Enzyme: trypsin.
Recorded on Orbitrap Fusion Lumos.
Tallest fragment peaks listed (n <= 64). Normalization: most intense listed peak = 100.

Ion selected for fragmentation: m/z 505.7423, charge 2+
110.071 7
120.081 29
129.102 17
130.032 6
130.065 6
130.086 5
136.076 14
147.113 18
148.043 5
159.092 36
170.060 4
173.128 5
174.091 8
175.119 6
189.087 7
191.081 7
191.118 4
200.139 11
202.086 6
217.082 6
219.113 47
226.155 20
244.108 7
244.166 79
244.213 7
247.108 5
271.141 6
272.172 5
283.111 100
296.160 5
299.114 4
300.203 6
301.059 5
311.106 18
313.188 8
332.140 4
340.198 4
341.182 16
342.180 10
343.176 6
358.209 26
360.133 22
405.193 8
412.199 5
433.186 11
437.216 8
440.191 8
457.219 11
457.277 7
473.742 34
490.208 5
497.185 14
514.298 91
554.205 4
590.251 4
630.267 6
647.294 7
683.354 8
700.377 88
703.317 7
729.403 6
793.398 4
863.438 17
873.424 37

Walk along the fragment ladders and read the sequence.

The precursor sits at m/z 505.7423 with charge 2+, so the neutral mass is 1009.470 Da.

For the y series, read from the C-terminus and start from water plus a proton (19.018):
y1 147.113: +128.095 = K
y2 244.166: +97.053 = P
y3 358.209: +114.043 = N
y4 457.277: +99.068 = V
y5 514.298: +57.021 = G
y6 700.377: +186.079 = W
y7 863.438: +163.061 = Y
Final y -> MH+: 147.04 = M(+15.99)

The b ions, taken from the N-terminus, build up from a proton (1.007):
b2 311.106: +310.099 = perhaps M(+15.99) + Y (order unknown)
b3 497.185: +186.079 = W
b4 554.205: +57.020 = G

The matched peptide reads M(+15.99)YWGVNPK and has a calculated mass of 1009.469 Da.

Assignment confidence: 0.99
Assignments:
129.102: y1-H2O
130.086: y1-NH3
136.076: imm. Y
147.113: y1
159.092: imm. W
226.155: y2-H2O
244.108: int(WG)
244.166: y2
247.108: b2-CH4SO
271.141: int(GVN)
283.111: a2
311.106: b2
340.198: y3-H2O
341.182: y3-NH3
342.180: y6-NH3^2+
343.176: int(WGV)
358.209: y3
433.186: b3-CH4SO
457.219: int(WGVN)
457.277: y4
473.742: precursor-CH4SO^2+
490.208: b4-CH4SO
497.185: b3
514.298: y5
554.205: b4
683.354: y6-NH3
700.377: y6
703.317: b6-CH4SO
863.438: y7